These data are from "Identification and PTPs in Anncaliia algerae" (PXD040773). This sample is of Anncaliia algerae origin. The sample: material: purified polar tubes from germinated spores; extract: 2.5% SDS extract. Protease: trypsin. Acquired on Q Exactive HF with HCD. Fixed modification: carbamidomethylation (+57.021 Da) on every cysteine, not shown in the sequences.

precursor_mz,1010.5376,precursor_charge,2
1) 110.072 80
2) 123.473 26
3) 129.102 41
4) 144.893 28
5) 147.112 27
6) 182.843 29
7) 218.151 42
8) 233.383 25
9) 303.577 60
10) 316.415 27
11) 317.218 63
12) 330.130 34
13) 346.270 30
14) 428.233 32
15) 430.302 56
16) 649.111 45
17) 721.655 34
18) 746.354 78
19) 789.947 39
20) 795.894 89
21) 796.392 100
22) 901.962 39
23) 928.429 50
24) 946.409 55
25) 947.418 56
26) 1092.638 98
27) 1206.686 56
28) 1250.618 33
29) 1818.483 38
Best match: IAEENEKNPESIHVIVAK
Assignment confidence: fairly confident, 90%
Modifications: none | Molecular formula: C88H146N24O30 | Precursor error: -1.5 ppm | Intensity explained: 61% | Backbone bonds with an ion: 7 of 17 | Protein match: Large ribosomal subunit protein uL15/eL18 domain-containing protein (H312_03541, A0A059EWK5) | Protein's organism: Anncaliia algerae | Observed mass: 2019.061 Da | Residues the ladder does not order: I1-K7, P9-H13
Labelled peaks: 147.112 is y1+, 218.151 is y2+, 317.218 is y3+, 430.302 is y4+, 1092.638 is y10+, 1206.686 is y11+, 928.429 is b8+, 746.354 is b13++, 795.894 is b14++, 901.962 is b16++, 129.102 is y1-H2O+, 796.392 is b7-H2O+, 330.130 is internal-AEE, 110.072 is Imm-H